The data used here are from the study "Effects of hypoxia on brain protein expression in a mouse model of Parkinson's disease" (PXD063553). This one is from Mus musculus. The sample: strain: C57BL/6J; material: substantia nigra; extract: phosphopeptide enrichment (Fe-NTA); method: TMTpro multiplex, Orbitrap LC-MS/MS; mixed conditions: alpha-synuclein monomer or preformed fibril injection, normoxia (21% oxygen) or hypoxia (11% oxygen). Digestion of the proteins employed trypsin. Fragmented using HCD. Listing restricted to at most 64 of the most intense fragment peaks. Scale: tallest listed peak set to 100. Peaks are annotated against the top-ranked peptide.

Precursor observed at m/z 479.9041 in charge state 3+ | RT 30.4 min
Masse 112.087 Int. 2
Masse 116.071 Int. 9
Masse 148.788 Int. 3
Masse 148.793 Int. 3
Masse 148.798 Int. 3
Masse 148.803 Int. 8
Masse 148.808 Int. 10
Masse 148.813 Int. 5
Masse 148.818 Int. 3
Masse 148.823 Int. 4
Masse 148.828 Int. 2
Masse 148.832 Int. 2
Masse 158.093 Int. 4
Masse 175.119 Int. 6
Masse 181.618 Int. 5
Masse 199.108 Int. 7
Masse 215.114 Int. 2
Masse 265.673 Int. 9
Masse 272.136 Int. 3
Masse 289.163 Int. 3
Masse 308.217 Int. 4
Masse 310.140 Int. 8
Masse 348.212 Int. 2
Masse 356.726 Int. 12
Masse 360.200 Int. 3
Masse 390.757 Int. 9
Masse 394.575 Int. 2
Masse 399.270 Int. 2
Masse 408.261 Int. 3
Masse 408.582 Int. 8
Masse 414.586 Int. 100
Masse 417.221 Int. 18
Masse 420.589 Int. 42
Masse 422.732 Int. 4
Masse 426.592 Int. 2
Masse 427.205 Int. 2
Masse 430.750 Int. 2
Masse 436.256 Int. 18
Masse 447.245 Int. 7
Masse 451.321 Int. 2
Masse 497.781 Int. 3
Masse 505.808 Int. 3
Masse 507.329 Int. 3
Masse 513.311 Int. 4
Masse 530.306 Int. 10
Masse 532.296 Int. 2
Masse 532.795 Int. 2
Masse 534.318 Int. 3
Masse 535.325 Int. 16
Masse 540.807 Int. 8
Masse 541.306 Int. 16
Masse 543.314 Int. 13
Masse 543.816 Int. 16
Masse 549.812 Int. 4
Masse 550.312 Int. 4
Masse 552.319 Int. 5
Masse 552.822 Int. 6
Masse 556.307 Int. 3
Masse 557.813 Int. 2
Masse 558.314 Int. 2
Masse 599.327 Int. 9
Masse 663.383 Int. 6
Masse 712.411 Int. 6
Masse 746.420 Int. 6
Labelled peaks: 175.119 [y1+ +R], 289.163 [y3+ +GG], 360.200 [y4+ +A], 417.221 [y5+ +G], 530.306 [y6+ +L], 158.093 [y1-NH3+], 215.114 [y2-NH3+], 272.136 [y3-NH3+], 599.327 [y7-H3PO4+], 712.411 [y8-H3PO4+], 265.673 [b2-H3PO4++], 447.245 [precursor-H3PO4+++], 112.087 [immonium R-NH3]
Plausible peptides:
  (+304.21)-S(+79.97)RLS(+79.97)LGAGGR - confident
Chemical formula: C47[13C]7H99N17[15N]2O22P2
Mass error: +2.9 ppm
Explained intensity: 17%
Protein match: Transmembrane protein 151A (Tmem151a, Q6GQT5)
Residues: 404-413
Order not shown by the fragments: S1-S4